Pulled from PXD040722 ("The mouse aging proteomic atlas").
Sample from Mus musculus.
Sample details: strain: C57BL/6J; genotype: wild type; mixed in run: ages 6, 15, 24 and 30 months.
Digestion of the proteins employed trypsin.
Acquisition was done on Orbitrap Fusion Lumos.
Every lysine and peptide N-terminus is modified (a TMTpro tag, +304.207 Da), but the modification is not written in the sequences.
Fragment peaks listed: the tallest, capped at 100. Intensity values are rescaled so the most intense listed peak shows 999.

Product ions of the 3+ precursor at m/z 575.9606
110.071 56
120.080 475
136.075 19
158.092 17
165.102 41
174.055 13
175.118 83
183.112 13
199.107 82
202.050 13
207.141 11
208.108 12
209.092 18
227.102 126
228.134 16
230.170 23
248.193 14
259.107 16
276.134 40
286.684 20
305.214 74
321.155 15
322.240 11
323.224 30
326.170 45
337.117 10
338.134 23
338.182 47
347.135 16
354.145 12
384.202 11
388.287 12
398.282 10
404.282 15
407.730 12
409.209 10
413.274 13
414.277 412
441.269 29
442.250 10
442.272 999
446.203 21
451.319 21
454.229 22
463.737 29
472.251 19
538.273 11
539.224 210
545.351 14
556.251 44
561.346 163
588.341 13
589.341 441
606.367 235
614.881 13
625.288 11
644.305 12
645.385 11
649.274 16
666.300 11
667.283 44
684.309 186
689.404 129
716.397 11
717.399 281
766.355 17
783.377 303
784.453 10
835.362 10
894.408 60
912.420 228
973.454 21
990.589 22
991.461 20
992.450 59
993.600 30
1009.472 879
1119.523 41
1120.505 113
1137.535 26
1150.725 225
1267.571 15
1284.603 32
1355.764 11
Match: HFQPEVQW(diox)YR (prob. 90%)
Molecular formula: C74[13C]7H113N19[15N]2O21
Calculated mass: 1724.8595 Da
Error: +0.2 ppm
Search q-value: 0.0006
Protein match: Myomesin-1 (Myom1, Q62234)
Organism: Mus musculus
Measured neutral mass: 1724.860 Da
Order taken from the database: none
Fragment annotation: 175.118 -> y1 +R, 338.182 -> y2 +Y, 556.251 -> y3 +W(diox), 684.309 -> y4 +Q, 783.377 -> y5 +V, 912.420 -> y6 +E, 1009.472 -> y7 +P, 1137.535 -> y8 +Q, 1284.603 -> y9 +F, 442.272 -> b1 +H, 589.341 -> b2 +F, 717.399 -> b3 +Q, 407.730 -> b4^2 +P, 472.251 -> b5^2 +E, 158.092 -> y1-17, 321.155 -> y2-17, 539.224 -> y3-17, 666.300 -> y4-18, 667.283 -> y4-17, 766.355 -> y5-17, 894.408 -> y6-18, 991.461 -> y7-18, 992.450 -> y7-17, 1119.523 -> y8-18, 1120.505 -> y8-17, 1267.571 -> y9-17, 463.737 -> b5-17^2, 414.277 -> a1, 561.346 -> a2, 689.404 -> a3, 199.107 -> int PE-28, 209.092 -> int PE-18, 227.102 -> int PE, 228.134 -> int VQ, 276.134 -> int FQ, 326.170 -> int PEV, 347.135 -> int QW(diox), 446.203 -> int VQW(diox), 454.229 -> int QPEV, 835.362 -> int PEVQW(diox)Y, 110.071 -> H immonium, 120.080 -> F immonium, 136.075 -> Y immonium, 305.214 -> cleaved tag